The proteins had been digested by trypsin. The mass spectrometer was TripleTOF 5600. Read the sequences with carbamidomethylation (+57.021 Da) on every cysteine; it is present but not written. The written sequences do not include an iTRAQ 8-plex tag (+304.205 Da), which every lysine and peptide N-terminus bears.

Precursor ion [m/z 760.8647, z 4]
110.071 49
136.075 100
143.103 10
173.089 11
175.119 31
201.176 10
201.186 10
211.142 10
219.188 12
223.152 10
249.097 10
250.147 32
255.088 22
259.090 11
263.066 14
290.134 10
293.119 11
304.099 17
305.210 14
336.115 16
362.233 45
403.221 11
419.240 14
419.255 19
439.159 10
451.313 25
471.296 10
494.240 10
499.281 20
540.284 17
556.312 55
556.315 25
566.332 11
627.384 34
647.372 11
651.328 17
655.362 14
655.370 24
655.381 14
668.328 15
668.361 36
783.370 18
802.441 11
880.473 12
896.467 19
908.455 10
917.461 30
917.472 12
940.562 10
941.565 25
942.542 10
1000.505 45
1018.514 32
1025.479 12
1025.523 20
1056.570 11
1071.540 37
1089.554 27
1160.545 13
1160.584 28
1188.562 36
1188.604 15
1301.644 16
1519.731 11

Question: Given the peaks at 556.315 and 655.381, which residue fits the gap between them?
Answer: Delta = 99.066; match: valine (V) (residue mass 99.068).

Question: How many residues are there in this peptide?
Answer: It has 24 residues.

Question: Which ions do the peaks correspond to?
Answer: 175.119 is y1 +R, 540.284 is y4 +HLD, 783.370 is y6 +DQ, 896.467 is y7 +L, 1188.562 is y9 +YE, 1301.644 is y10 +L, 651.328 is y10(2+), 362.233 is b1 +G, 250.147 is b2(2+) +H, 556.315 is b3 +G, 655.381 is b4 +V, 802.441 is b5 +F, 917.472 is b6 +D, 1018.514 is b7 +T, 1089.554 is b8 +A, 1160.584 is b9 +A, 1519.731 is b12 +IMD, 1000.505 is b7-H2O, 1071.540 is b8-H2O, 471.296 is a2, 627.384 is a4, 173.089 is int(TA), 336.115 is int(DGY), 110.071 is imm(H), 136.075 is imm(Y), 305.210 is tag ion

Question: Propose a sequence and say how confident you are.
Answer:
1) GHGVFDTAAIMDGYLYELDQHLDR [99%]

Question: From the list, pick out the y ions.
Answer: y1, y4, y6, y7, y9 and y10.

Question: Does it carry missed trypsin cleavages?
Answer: It has none.

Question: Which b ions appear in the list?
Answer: b1, b2, b3, b4, b5, b6, b7, b8, b9 and b12.